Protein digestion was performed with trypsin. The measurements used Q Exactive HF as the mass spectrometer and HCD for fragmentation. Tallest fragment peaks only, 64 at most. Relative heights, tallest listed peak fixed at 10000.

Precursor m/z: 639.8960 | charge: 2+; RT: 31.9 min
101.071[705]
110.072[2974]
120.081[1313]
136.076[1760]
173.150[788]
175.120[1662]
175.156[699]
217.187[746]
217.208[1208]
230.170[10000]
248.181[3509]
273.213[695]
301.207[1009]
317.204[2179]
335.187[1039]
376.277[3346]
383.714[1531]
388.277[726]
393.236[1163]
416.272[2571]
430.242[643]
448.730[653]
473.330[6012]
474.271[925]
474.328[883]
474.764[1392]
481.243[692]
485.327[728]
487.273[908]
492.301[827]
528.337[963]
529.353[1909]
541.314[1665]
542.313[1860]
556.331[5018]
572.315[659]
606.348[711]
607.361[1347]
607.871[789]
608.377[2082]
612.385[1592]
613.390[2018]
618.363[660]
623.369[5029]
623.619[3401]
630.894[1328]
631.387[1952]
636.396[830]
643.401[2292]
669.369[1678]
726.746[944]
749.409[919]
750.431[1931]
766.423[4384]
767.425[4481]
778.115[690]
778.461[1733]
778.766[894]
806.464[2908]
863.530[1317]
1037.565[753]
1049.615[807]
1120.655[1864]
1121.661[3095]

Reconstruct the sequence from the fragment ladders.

Precursor m/z = 639.8960, charge = 2+, neutral mass = 1277.777 Da.

y ions in order from the C-terminus, measured from water plus a proton (19.018):
y1 376.277: +357.259 = K(+229.16)
y2 473.330: +97.053 = P
y3 636.396: +163.066 = Y
y4 750.431: +114.035 = N
y5 863.530: +113.099 = L/I
Last y ion to MH+: 415.25 = maybe W, or S + V, after taking off the terminal +229.16; order not shown

b ions in order from the N-terminus, measured from a proton (1.007):
b1 317.204: +316.197 = S with the terminal +229.16
b2 416.272: +99.068 = V
b3 529.353: +113.081 = L/I
b4 643.401: +114.048 = N
b5 806.464: +163.063 = Y
Step from the final b ion to the whole peptide (MH+ - H2O): 454.31 = maybe K(+229.16) + P; order not shown

Result: [+229.1629]-SVINYPK[+229.1629], 1277.775 Da (calculated). Caveat: nothing in these steps tells L from I.

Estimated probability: 99%
Fragment annotation: 230.170 [whole tag] | 473.330 [y2] | 376.277 [y1] | 806.464 [b5] | 416.272 [b2] | 643.401 [b4] | 317.204 [b1] | 631.387 [parent-NH3²⁺] | 750.431 [y4] | 529.353 [b3] | 136.076 [imm Y] | 630.894 [parent-H2O²⁺] | 863.530 [y5] | 636.396 [y3] | 388.277 [a2]
Probably mixed in: [+229.1629]-APSAPPGTGALPPAAPTGR/3 at m/z 639.03, with 175.120 [y1] | 430.242 [y4] | 556.331 [b4] | 572.315 [y6] | 669.369 [y7] | 766.423 [y8]